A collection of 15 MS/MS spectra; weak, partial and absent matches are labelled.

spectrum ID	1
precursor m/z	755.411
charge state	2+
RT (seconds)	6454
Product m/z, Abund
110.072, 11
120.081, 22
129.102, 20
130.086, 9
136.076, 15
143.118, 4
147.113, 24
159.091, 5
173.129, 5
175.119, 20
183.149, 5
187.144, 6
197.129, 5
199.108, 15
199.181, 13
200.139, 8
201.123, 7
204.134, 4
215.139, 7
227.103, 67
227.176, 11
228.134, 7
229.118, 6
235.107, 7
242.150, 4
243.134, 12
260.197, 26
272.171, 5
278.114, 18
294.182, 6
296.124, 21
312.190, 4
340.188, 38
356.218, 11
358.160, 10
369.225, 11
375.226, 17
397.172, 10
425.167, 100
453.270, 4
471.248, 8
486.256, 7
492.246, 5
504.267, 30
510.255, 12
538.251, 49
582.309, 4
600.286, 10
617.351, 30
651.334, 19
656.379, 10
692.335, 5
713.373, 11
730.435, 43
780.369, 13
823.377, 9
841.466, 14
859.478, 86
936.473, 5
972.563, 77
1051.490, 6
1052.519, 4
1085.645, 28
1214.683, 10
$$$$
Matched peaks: y1 (147.113), y2 (260.197), y3 (375.226), y4 (504.267), y5 (617.351), y6 (730.435), y7 (859.478), y8 (972.563), y9 (1085.645), y10 (1214.683), y11^2+ (656.379), b3 (296.124), b4 (425.167), b5 (538.251), b6 (651.334), y1-H2O (129.102), y1-NH3 (130.086), y4-H2O (486.256), y7-H2O (841.466), b3-H2O (278.114), a4 (397.172), a5 (510.255), PE-CO internal (199.108), LL-CO internal (199.181), DL-CO internal (201.123), EL-CO internal (215.139), PE internal (227.103), LL internal (227.176), DL internal (229.118), EL internal (243.134), PEL internal (340.188), ELL internal (356.218), IED internal (358.160), PELL internal (453.270), LIED internal (471.248)
Candidate: [-18.0106]-ESPELLELIEDLK
P(correct): 75%
Lower-ranked matches: anything else 25%
Measured neutral mass: 1508.807 Da

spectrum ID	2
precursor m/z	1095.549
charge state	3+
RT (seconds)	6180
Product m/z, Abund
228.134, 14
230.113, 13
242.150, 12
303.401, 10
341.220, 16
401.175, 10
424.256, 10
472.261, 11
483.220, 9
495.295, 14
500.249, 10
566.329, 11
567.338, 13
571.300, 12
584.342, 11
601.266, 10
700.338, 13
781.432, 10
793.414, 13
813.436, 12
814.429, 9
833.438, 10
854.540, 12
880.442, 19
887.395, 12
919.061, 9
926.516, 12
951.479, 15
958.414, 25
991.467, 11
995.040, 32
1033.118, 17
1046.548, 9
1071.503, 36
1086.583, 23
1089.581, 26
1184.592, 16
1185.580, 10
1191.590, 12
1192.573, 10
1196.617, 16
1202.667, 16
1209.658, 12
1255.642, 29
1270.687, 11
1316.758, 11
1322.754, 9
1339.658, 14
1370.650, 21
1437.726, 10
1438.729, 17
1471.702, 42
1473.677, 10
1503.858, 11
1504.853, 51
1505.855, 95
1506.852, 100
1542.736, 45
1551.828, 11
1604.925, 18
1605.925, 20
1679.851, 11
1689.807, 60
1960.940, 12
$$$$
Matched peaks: y4 (571.300), y5 (700.338), y6 (813.436), y7 (926.516), y8 (1089.581), y9 (1202.667), y19^2+ (1185.580)
Candidate: VVIPM[+15.9949]ENIQNMYSESSQLLYLLEHTWK isolated at M+3
P(correct): 45%
Lower-ranked matches: VVIPM[+15.9949]EN[+0.9840]IQNMYSESSQLLYLLEHTWK isolated at M+2 30%; VVIPMENIQNM[+15.9949]YSESSQLLYLLEHTWK isolated at M+3 10%; VVIPM[+15.9949]ENIQN[+0.9840]MYSESSQLLYLLEHTWK isolated at M+2 5%; anything else 10%
Protein match: DNA polymerase alpha catalytic subunit (POLA1, P09884)
Measured neutral mass: 3283.625 Da (M+3 peak)

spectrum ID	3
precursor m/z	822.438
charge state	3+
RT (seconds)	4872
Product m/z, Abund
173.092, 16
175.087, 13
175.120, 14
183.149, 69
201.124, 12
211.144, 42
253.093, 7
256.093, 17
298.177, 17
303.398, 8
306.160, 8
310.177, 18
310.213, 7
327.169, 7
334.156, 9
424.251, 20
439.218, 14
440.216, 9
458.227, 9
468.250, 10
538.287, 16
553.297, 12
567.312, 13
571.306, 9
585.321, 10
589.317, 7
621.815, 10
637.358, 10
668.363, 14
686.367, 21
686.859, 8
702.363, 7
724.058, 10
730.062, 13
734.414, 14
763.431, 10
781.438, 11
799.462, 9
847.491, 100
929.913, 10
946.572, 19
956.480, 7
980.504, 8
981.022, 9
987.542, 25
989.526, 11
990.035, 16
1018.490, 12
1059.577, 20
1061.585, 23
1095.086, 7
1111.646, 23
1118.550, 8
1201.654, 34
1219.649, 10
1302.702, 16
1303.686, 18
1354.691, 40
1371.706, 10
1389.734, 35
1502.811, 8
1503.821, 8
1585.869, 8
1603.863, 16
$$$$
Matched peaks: y2 (310.177), y3 (439.218), y4 (538.287), y5 (637.358), y7 (847.491), y7^2+ (424.251), y8 (946.572), y9 (1061.585), y11 (1219.649), b3 (327.169), y11-H2O (1201.654), PLS internal (298.177), VPL internal (310.213), PLSSTV internal (585.321)
Candidate: [+57.0215]-ATPLSSTVTLSMSADVPLVVEYK
P(correct): 30%
Lower-ranked matches: anything else 70%
Measured neutral mass: 2464.292 Da

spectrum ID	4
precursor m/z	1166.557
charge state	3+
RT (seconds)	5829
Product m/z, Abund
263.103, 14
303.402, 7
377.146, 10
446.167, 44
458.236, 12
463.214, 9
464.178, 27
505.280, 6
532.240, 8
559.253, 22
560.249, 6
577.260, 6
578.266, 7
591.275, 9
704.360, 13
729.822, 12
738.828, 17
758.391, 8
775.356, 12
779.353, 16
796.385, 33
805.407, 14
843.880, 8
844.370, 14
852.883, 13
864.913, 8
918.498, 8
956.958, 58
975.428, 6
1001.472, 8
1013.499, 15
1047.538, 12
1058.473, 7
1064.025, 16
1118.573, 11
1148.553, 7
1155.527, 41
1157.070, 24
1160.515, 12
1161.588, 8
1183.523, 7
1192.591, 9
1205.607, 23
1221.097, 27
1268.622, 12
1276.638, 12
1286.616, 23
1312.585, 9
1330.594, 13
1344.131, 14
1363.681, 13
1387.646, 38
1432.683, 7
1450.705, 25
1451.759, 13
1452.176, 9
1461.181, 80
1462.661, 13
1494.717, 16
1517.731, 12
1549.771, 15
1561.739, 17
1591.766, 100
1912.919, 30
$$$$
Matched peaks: y4 (463.214), y5 (591.275), y6 (704.360), y7 (805.407), y8 (918.498), y9 (1047.538), y10 (1118.573), y11 (1205.607), y12 (1276.638), y13 (1363.681), y14 (1450.705), y15 (1549.771), b9 (975.428), b11 (1160.515), y14-H2O (1432.683)
Candidate: TPLMM[+15.9949]AAENGQTNTVEMLVSSASAELTLQDNSK
P(correct): 20%
Lower-ranked matches: TPLM[+15.9949]MAAENGQTNTVEMLVSSASAELTLQDNSK 20%; anything else 60%
Positional isomers that this scan does not fully resolve.
Measured neutral mass: 3496.649 Da

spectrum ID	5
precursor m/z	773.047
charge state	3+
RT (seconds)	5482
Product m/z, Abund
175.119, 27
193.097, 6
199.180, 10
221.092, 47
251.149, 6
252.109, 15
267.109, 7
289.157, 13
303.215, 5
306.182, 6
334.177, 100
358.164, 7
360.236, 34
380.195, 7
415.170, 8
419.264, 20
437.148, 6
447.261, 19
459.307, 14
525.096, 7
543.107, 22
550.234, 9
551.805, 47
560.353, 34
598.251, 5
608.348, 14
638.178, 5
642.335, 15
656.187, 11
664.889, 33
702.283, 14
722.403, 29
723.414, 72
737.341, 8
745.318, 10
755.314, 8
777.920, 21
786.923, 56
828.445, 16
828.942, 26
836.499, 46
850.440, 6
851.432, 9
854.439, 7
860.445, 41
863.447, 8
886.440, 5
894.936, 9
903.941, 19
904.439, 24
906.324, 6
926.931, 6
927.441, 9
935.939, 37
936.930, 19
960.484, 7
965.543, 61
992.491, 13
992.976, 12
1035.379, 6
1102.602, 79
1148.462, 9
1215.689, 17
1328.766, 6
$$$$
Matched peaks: y1 (175.119), y2 (303.215), y3 (360.236), y4 (459.307), y5 (560.353), y6 (723.414), y7 (836.499), y8 (965.543), y9 (1102.602), y9^2+ (551.805), y10 (1215.689), y10^2+ (608.348), y11 (1328.766), y11^2+ (664.889), y12^2+ (722.403), y13^2+ (786.923), y14^2+ (860.445), y15^2+ (935.939), b2 (221.092), b3 (334.177), b4 (447.261), b5 (598.251), y13-H2O^2+ (777.920), y14-CH4SO^2+ (828.445), y14-H2O^2+ (851.432), y15-CH4SO^2+ (903.941), y15-H2O^2+ (926.931), a2 (193.097), a3 (306.182), a4 (419.264), IH internal (251.149), HE internal (267.109), EDL internal (358.164), IHE internal (380.195), C[+47.9847]M[+15.9949]ED internal (543.107), y14-CH4SO^2+ 13C (828.942), y15-CH4SO^2+ 13C (904.439), y15-H2O^2+ 13C (927.441)
Candidate: YGIIC[+47.9847]M[+15.9949]EDLIHEIYTVGKR
P(correct): 90%
Molecular formula: C101H161N25O33S2
Theoretical neutral mass: 2316.1130 Da
Matched intensity: 81%
Protein match: Large ribosomal subunit protein uL30 (RPL7, P18124)
Measured neutral mass: 2316.119 Da
Order not shown by the fragments: Y1-G2

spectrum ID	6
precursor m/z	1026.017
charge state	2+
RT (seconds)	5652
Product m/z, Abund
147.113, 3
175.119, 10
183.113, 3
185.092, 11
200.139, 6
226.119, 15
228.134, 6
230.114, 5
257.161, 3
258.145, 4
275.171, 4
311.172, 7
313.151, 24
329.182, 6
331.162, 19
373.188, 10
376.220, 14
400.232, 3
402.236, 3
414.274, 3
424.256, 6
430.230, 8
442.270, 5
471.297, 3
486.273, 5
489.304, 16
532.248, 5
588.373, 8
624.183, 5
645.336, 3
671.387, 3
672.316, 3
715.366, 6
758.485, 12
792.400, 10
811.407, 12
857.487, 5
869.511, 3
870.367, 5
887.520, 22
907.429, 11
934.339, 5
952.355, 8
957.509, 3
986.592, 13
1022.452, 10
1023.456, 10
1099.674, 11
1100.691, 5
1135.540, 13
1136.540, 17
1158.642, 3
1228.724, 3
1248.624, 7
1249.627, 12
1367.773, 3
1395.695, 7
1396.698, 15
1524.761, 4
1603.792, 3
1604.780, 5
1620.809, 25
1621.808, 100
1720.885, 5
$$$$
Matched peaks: y1 (147.113), y2 (275.171), y3 (376.220), y4 (489.304), y5 (588.373), y7 (758.485), y8 (887.520), y9 (986.592), y10 (1099.674), y11 (1228.724), b3 (228.134), b4 (329.182), b5 (442.270), b7 (672.316), b9 (952.355), y2-H2O (257.161), y2-NH3 (258.145), y4-H2O (471.297), y8-H2O (869.511), b4-H2O (311.172), b5-H2O (424.256), b9-H2O (934.339), a3 (200.139), a5 (414.274)
Candidate: LGGTIDDC[+47.9847]ELVEGLVLTQK
P(correct): 90%
Molecular formula: C86H147N21O34S
Theoretical neutral mass: 2050.0140 Da
Matched intensity: 29%
Protein match: T-complex protein 1 subunit delta (CCT4, P50991)
Measured neutral mass: 2050.019 Da
Order not shown by the fragments: L1-G3, G13-L14

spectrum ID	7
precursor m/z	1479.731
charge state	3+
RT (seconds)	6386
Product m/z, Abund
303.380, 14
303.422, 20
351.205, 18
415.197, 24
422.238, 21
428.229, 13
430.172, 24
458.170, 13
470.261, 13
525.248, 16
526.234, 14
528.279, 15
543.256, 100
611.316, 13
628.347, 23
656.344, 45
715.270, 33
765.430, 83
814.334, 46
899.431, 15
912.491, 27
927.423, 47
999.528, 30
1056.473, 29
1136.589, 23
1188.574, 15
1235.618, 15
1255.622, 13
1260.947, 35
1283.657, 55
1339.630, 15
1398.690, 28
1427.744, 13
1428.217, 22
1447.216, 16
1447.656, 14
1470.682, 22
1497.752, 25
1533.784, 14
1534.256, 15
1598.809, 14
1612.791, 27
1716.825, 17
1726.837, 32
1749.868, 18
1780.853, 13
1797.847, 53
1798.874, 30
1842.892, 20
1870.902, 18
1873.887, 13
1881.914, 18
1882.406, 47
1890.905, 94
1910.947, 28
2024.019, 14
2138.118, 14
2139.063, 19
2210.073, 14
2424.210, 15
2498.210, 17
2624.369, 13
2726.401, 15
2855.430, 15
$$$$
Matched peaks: y3 (351.205), y4 (422.238), y7 (765.430), y8 (912.491), y9 (999.528), y10 (1136.589), y11 (1283.657), y12 (1398.690), y13 (1497.752), y14 (1612.791), y15 (1726.837), y16 (1797.847), y16^2+ (899.431), y17 (1910.947), y18 (2024.019), y22 (2424.210), y28^2+ (1533.784), y34^2+ (1890.905), b3 (428.229), b4 (543.256), b5 (656.344), y16-NH3 (1780.853), y34-H2O^2+ (1881.914), y34-NH3^2+ (1882.406), b4-H2O (525.248), b4-NH3 (526.234), b19-H2O (2210.073), a5 (628.347), WDI internal (415.197), QWD internal (430.172), PGEC[+71.0371] internal (458.170), QEVI internal (470.261), PGEC[+71.0371]QE internal (715.270)
Candidate: LQWDIPGEC[+71.0371]QEVIETSLNTANLLANDVDFHSFPFVAFGK isolated at M+1
P(correct): 80%
Lower-ranked matches: anything else 20%
Measured neutral mass: 4436.171 Da (M+1 peak)

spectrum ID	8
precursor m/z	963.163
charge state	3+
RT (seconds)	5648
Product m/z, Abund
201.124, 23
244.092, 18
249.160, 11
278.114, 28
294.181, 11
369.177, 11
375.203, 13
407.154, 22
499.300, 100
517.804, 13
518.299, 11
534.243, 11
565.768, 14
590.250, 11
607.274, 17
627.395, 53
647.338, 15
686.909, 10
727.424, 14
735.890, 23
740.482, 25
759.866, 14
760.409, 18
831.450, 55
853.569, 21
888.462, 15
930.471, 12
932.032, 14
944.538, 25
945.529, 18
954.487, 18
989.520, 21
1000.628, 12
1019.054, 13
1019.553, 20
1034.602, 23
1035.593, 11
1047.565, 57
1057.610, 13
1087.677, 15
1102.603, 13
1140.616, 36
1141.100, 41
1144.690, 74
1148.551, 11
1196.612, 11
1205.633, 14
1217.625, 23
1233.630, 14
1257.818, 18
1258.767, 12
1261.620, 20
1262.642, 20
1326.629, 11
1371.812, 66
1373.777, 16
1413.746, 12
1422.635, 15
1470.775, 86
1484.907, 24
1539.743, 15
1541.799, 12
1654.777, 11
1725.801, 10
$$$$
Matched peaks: y4 (499.300), y5 (627.395), y6 (740.482), y7 (853.569), y8 (1000.628), y9 (1087.677), y10 (1144.690), y12 (1371.812), y13 (1484.907), y16^2+ (932.032), y17^2+ (1019.054), y18^2+ (1047.565), y19^2+ (1140.616), b2 (201.124), b5 (607.274), y20-NH3^2+ (1196.612), b5-NH3 (590.250), YNE internal (407.154), y17^2+ 13C (1019.553)
Candidate: SLYNEWGC[+71.0371]TNYINLGSFLIKPVQR isolated at M+1
P(correct): 95%
Molecular formula: C132H200N34O37S
Theoretical neutral mass: 2885.4534 Da
Matched intensity: 43%
Protein match: Dynamin-binding protein (DNMBP, Q6XZF7)
Measured neutral mass: 2886.467 Da (M+1 peak)
Order not shown by the fragments: S1-L2, Y3-E5, T9-Y11, N13-L14, P21-R24

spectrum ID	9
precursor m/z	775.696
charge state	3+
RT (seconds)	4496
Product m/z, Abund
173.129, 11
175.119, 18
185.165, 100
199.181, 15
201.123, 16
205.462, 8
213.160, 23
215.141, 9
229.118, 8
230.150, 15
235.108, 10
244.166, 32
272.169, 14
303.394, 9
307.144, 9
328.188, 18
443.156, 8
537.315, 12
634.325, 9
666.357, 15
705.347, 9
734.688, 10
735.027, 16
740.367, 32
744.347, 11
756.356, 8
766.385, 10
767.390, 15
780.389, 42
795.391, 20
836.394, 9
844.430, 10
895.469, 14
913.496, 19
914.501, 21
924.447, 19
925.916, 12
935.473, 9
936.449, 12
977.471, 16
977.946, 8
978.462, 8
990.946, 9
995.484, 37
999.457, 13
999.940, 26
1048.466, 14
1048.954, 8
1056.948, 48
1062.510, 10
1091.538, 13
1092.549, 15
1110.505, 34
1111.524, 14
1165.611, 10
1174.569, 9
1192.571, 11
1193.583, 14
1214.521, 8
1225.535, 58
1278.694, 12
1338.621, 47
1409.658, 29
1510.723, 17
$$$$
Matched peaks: y4 (537.315), y5 (666.357), y6 (795.391), y7 (924.447), y8 (995.484), y9 (1110.505), y10 (1225.535), y11 (1338.621), y12 (1409.658), y13 (1510.723), y16^2+ (925.916), y17^2+ (999.457), y18^2+ (1056.948), b2 (213.160), b3 (328.188), y8-H2O (977.471), y8-NH3 (978.462), a2 (185.165), ID-CO internal (201.123), ID internal (229.118), SF internal (235.108)
Candidate: VIDFD[-18.0106]ENTALDDAEEESFRK
P(correct): 50%
Lower-ranked matches: VIDFDE[-18.0106]NTALDDAEEESFRK 20%; VIDFDENT[-18.0106]ALDDAEEESFRK 15%
Positional isomers that this scan does not fully resolve.
Protein match: Reticulocalbin-2 (RCN2, Q14257)
Measured neutral mass: 2324.066 Da

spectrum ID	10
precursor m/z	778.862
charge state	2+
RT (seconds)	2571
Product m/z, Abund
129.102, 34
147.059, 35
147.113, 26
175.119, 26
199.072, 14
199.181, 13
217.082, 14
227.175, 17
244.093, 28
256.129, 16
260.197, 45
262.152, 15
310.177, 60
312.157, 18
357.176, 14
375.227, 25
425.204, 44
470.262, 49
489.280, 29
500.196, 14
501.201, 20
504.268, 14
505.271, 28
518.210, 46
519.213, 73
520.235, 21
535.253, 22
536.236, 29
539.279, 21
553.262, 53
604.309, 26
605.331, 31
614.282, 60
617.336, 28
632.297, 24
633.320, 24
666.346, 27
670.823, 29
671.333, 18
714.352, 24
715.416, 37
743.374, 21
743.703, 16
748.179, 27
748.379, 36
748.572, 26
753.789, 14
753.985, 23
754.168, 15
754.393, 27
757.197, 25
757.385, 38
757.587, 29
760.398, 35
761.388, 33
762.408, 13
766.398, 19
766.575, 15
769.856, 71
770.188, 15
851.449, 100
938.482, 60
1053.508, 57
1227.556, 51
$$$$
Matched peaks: y1 (175.119), y2 (262.152), y4 (489.280), y5 (617.336), y6 (754.393), y7 (851.449), y8 (938.482), y9 (1053.508), y10 (1227.556), y10^2+ (614.282), y11^2+ (670.823), b2 (217.082), b2-H2O (199.072), b3-H2O (312.157), prec-H2O^2+ (769.856)
Candidate: ESLC[+71.0371]DSPHQNLSR
P(correct): 99%
Molecular formula: C62H101N21O24S
Theoretical neutral mass: 1555.7049 Da
Matched intensity: 31%
Protein match: U2 snRNP-associated SURP motif-containing protein (U2SURP, O15042)
Measured neutral mass: 1555.709 Da
Order not shown by the fragments: E1-S2, N10-L11

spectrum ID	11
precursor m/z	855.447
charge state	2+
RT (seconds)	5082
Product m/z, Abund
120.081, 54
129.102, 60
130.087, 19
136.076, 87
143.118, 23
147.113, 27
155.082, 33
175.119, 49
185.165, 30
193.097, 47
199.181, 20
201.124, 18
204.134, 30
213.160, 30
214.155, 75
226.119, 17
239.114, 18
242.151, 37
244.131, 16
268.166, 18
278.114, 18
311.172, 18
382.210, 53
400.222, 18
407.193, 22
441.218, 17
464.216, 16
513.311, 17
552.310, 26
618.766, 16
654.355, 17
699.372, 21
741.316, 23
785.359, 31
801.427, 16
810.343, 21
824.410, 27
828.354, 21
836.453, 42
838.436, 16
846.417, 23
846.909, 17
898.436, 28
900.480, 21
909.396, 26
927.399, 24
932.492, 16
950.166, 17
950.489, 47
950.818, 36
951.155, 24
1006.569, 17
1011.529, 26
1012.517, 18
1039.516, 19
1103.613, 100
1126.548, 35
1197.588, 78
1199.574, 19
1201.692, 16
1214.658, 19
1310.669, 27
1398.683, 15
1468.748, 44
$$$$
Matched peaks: y1 (175.119), y3 (441.218), y6 (785.359), y7 (898.436), y8 (1011.529), y9 (1126.548), y10 (1197.588), y11 (1310.669), y13 (1468.748), b2 (242.151), b4 (400.222), b5 (513.311), b7 (699.372), b3-H2O (311.172), b4-H2O (382.210), a2 (214.155)
Candidate: [+57.0215]-ALSAIADLLTNEHER
P(correct): 60%
Lower-ranked matches: anything else 40%
Measured neutral mass: 1708.879 Da

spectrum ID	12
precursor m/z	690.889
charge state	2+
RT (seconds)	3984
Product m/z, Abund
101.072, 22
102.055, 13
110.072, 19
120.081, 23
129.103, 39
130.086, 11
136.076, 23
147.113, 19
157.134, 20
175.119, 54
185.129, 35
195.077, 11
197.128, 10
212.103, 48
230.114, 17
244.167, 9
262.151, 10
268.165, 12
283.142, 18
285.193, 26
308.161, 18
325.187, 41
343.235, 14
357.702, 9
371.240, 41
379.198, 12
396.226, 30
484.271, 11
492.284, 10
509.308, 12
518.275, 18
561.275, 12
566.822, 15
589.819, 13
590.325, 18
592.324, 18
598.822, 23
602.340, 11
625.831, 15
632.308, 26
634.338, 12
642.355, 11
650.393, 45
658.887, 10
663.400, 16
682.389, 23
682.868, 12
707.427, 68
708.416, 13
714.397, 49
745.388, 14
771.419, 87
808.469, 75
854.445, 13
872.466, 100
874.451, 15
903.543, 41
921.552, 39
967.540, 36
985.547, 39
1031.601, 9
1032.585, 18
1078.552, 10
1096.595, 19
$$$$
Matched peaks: none made
Candidate: none found
Measured neutral mass: 1379.763 Da

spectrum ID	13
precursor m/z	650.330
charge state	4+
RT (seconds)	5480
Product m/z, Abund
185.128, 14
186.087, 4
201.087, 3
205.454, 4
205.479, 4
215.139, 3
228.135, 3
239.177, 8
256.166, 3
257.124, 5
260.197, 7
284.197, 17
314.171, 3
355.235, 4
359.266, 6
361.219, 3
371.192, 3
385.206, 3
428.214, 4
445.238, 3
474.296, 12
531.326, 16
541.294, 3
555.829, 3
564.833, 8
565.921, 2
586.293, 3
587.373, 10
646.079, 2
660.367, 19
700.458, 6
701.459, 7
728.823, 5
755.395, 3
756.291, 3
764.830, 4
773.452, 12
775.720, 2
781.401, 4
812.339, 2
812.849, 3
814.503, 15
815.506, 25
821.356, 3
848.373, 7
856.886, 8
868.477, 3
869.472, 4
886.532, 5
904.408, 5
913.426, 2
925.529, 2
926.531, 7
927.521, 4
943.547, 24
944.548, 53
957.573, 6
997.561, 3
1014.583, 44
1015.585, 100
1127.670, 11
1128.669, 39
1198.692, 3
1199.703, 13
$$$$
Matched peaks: y3 (361.219), y5 (531.326), y6 (660.367), y7 (773.452), y8 (886.532), y9 (957.573), y24^3+ (781.401), b2 (186.087), b3 (257.124), b17^2+ (764.830), b18^2+ (821.356), b19^2+ (856.886), b20^2+ (913.426), b18-NH3^2+ (812.849), b19-NH3^2+ (848.373), b20-H2O^2+ (904.408), prec-NH3^4+ (646.079)
Candidate: QGAPGQGGGGGLSHEDTLALLEGLVSR and a sodium ion in place of a proton (+21.982 Da), position not fixed by the fragments
P(correct): 40%
Lower-ranked matches: anything else 60%
Measured neutral mass: 2597.291 Da

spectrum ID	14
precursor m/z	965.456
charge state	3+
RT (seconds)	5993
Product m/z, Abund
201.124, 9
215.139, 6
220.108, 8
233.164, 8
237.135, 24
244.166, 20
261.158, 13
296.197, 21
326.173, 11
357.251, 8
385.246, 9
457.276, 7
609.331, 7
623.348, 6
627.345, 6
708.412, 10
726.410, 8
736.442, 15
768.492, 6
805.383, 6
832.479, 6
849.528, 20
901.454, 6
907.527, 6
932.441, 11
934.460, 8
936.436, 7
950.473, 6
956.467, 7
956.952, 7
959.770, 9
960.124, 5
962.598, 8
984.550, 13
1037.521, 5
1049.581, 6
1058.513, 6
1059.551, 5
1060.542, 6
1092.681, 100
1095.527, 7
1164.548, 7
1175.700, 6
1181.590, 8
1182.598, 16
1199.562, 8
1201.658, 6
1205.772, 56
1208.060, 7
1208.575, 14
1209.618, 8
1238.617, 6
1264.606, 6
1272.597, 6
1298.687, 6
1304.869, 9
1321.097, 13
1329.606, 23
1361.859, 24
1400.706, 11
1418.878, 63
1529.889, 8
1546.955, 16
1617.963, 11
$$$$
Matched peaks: y2 (261.158), y4 (457.276), y20^2+ (1164.548), y21^2+ (1208.060), y22^2+ (1272.597), y23^2+ (1329.606), b2 (237.135), b16^2+ (956.467), y21-NH3^2+ (1199.562), y23-NH3^2+ (1321.097), prec-NH3^3+ (959.770)
Candidate: VHNESILDQVWNIFSEASNSEPVNK + a potassium ion in place of a proton (+37.956 Da) (site open)
P(correct): 40%
Lower-ranked matches: anything else 60%
Measured neutral mass: 2893.346 Da

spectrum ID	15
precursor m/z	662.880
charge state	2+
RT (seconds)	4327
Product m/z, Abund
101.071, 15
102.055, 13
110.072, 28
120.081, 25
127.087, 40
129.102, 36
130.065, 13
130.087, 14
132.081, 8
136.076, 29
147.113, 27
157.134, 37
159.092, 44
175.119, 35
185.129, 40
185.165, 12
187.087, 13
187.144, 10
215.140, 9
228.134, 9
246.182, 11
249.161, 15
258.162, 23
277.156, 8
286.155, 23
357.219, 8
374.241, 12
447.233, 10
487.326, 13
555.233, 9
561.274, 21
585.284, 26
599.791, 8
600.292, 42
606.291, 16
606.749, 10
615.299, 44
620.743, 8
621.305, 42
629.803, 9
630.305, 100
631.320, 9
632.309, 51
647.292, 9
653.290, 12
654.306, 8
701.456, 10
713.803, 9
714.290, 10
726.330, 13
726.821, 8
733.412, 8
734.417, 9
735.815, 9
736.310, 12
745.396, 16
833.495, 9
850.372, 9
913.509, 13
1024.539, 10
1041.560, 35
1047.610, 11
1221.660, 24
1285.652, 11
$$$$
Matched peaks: y1 (147.113), y2 (246.182), y3 (374.241), y4 (487.326), y6 (701.456), y8 (913.509), y9 (1041.560), b2 (185.129), y1-H2O (129.102), y1-NH3 (130.087), y9-NH3 (1024.539), b6-H2O (606.291), a2 (157.134), Q immonium (101.071)
Candidate: ALVQN[-17.0265]DTLLQVK
P(correct): 70%
Lower-ranked matches: anything else 30%
Measured neutral mass: 1323.745 Da

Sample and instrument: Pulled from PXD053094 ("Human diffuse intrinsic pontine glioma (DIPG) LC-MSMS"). Sample: Homo sapiens. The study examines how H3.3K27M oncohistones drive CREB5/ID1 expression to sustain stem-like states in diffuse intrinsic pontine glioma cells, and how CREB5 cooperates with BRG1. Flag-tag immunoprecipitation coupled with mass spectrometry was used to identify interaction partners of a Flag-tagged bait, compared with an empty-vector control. Recorded for this sample: material: anti-Flag immunoprecipitate from whole-cell lysate; extract: Flag affinity pull-down, SDS-PAGE gel bands. For digestion, trypsin was used. Spectra from Q Exactive HF, fragmentation method HCD.